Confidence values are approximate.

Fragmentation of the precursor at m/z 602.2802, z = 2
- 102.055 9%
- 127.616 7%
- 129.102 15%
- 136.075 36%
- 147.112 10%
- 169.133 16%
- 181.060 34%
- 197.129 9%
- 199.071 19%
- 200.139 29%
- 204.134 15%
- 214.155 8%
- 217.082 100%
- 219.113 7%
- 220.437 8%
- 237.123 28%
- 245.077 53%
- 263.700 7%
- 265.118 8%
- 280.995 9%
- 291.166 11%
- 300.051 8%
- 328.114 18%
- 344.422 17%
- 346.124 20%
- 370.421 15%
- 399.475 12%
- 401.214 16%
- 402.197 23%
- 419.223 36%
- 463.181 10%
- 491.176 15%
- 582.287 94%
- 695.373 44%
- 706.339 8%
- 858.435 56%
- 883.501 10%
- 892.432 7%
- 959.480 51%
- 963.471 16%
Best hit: DETYLYQSGK (0.99)
Modified residues: none | Monoisotopic mass: 1202.5455 Da | Mass error: +0.3 ppm | Bond coverage: 8 of 9 | Source protein: Peptide chain release factor 3 (prfC, P0A7I6)
Ions assigned: 102.055 Imm-E; 129.102 y1-H2O+; 136.075 Imm-Y; 147.112 y1+; 204.134 y2+; 217.082 a2+; 237.123 internal TY-CO; 245.077 b2+; 265.118 internal TY; 291.166 y3+; 328.114 b3-H2O+; 346.124 b3+; 401.214 y4-H2O+; 402.197 y4-NH3+; 419.223 y4+; 491.176 b4-H2O+; 582.287 y5+; 695.373 y6+; 858.435 y7+; 959.480 y8+

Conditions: Sample details: material: cell-free expression reaction (PURE system); time: 16 h at 37 °C; extract: tryptic digest. Proteolysis was carried out with trypsin. Instrument: Q Exactive.